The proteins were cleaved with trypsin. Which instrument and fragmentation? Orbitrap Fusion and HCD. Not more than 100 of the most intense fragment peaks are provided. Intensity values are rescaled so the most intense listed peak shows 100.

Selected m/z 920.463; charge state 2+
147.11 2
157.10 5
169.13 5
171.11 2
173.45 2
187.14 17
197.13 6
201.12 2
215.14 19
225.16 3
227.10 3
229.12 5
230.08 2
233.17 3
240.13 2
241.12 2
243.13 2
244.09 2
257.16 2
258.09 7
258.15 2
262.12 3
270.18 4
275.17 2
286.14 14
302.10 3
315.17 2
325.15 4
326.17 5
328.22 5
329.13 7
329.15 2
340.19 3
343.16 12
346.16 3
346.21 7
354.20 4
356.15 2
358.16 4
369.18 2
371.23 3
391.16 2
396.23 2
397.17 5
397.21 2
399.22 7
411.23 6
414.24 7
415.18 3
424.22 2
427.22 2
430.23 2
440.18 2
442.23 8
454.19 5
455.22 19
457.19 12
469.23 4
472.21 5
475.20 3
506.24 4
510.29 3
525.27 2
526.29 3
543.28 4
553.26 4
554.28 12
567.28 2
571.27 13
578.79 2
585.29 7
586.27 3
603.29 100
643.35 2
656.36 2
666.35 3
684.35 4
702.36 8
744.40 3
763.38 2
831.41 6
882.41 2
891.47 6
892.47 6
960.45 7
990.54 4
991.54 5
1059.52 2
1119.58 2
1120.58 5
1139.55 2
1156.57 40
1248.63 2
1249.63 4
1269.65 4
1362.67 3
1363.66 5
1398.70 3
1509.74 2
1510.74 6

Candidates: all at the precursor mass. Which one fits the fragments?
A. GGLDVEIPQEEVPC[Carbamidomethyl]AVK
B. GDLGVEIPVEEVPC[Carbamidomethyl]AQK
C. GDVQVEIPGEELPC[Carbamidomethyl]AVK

Candidate B, GDLGVEIPVEEVPC[Carbamidomethyl]AQK. How many b and y ions does each candidate match? 11 for A, 18 for B and 2 for C.

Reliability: 99%
Marked peaks: 147.11 -> y1, 275.17 -> y2, 346.21 -> y3, 506.24 -> y4, 603.29 -> y5, 702.36 -> y6, 831.41 -> y7, 960.45 -> y8, 1059.52 -> y9, 1156.57 -> y10, 578.79 -> y10++, 1269.65 -> y11, 1398.70 -> y12, 286.14 -> b3, 343.16 -> b4, 442.23 -> b5, 571.27 -> b6, 684.35 -> b7, 257.16 -> y2-H2O, 586.27 -> y5-NH3, 1139.55 -> y10-NH3, 325.15 -> b4-H2O, 424.22 -> b5-H2O, 553.26 -> b6-H2O, 666.35 -> b7-H2O, 258.15 -> a3, 315.17 -> a4, 414.24 -> a5, 543.28 -> a6, 656.36 -> a7, 157.10 -> internal GV, 169.13 -> internal PV-CO, 171.11 -> internal LG, 197.13 -> internal PV, 201.12 -> internal DL-CO, 229.12 -> internal DL, 243.13 -> internal EI, 258.09 -> internal PC[Carbamidomethyl], 270.18 -> internal LGV, 326.17 -> internal PVE, 329.13 -> internal PC[Carbamidomethyl]A, 340.19 -> internal EIP, 358.16 -> internal VEE, 399.22 -> internal LGVE, 455.22 -> internal PVEE, 457.19 -> internal PC[Carbamidomethyl]AQ, 554.28 -> internal PVEEV
Probable second peptide in the scan: TIIFNEEVFTGRPADK (2+), giving 215.14 -> b2, 328.22 -> b3, 430.23 -> y4, 643.35 -> y6, 744.40 -> y7, 891.47 -> y8, 990.54 -> y9, 1119.58 -> y10, 1248.63 -> y11, 1362.67 -> y12, 1509.74 -> y13